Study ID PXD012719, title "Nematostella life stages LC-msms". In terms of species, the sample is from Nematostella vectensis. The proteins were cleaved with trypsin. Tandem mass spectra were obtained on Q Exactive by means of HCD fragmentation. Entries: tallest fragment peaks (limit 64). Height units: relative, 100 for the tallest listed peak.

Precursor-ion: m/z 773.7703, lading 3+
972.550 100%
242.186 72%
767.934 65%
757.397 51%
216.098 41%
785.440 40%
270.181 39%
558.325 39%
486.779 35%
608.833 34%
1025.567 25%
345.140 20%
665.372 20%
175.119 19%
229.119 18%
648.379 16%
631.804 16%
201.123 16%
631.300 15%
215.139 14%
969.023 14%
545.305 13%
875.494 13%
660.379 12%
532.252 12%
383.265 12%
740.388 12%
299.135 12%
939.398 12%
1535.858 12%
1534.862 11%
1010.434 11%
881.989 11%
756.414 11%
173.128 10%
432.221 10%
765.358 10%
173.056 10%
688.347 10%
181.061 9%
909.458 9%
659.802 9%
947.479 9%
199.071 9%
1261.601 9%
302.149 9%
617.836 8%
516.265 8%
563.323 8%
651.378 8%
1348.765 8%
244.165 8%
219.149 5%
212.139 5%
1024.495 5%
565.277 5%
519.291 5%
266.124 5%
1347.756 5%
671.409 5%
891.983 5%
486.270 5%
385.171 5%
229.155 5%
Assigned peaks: y5 (558.325) | y6 (671.409) | y8 (875.494) | y9 (972.550) | y9²⁺ (486.779) | y15 (1534.862) | y15²⁺ (767.934) | y18²⁺ (969.023) | y19²⁺ (1025.567) | b2 (270.181) | b3 (383.265) | b5 (648.379) | b6 (785.440) | b11²⁺ (617.836) | b12 (1347.756) | y17-NH3²⁺ (891.983) | b11-H2O²⁺ (608.833) | b12-H2O²⁺ (665.372) | a2 (242.186) | int. SL-CO (173.128) | int. SL (201.123) | int. TI (215.139) | int. HQ (266.124) | int. PNS (299.135) | int. PGF (302.149) | int. LHQH (516.265) | b12 M+1 (1348.765) | y15 M+1 (1535.858)
Interpretation: (cam)-VILHQHPPGPTIPGFLPNSLK
Conf.: unlikely, 35%
Could also be: none found
Measured neutral mass: 2318.289 Da